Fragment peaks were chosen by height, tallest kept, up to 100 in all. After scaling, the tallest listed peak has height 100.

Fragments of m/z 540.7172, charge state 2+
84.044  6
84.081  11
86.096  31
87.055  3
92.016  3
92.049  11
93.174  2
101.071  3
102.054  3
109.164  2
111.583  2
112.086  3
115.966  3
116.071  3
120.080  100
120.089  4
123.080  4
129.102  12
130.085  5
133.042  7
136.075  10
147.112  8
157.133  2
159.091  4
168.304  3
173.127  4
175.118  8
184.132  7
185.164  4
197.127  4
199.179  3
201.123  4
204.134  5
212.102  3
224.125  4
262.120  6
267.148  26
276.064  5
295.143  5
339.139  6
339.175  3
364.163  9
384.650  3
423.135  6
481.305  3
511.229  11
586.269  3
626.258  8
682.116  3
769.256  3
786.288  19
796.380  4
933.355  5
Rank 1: FFC[Carbamidomethyl]DFC[Carbamidomethyl]GK [0.99]
Modifications: carbamidomethylation on C3 and carbamidomethylation on C6; Chemical formula: C49H65N11O13S2; Explained intensity: 57%; Neutral mass: 1079.420 Da; Order taken from the database: none
Assignments: 147.112 y1 +K, 204.134 y2 +G, 364.163 y3 +C[Carbamidomethyl], 511.229 y4 +F, 626.258 y5 +D, 786.288 y6 +C[Carbamidomethyl], 933.355 y7 +F, 295.143 b2 +FF, 129.102 y1-H2O, 130.085 y1-NH3, 769.256 y6-NH3, 267.148 a2, 276.064 internal-C[Carbamidomethyl]D, 84.081 K-NH3 immonium, 120.080 F immonium, 133.042 C(cam) immonium

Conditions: Metaproteomics of free-living bacterioplankton (0.2–3 µm) during a North Sea spring phytoplankton bloom, sampled at 7 am and 9 pm on three consecutive days to resolve semi-diurnal changes, plus single morning samples six days before and four days after to capture longer-term changes. Each filter was analysed in replicate by gel fractionation LC-MS/MS. Conditions of this sample: organism: bacterioplankton community (unclassified bacteria); material: seawater, 0.2-3 µm filter fraction (free-living bacteria); setting: coastal North Sea, 1 m depth, spring phytoplankton bloom; time: sampling day 7; time of day: 9 pm (late); fraction: gel slice 20. Enzyme used for proteolysis: trypsin. Peptides were fragmented with HCD and the spectra were recorded on Q Exactive.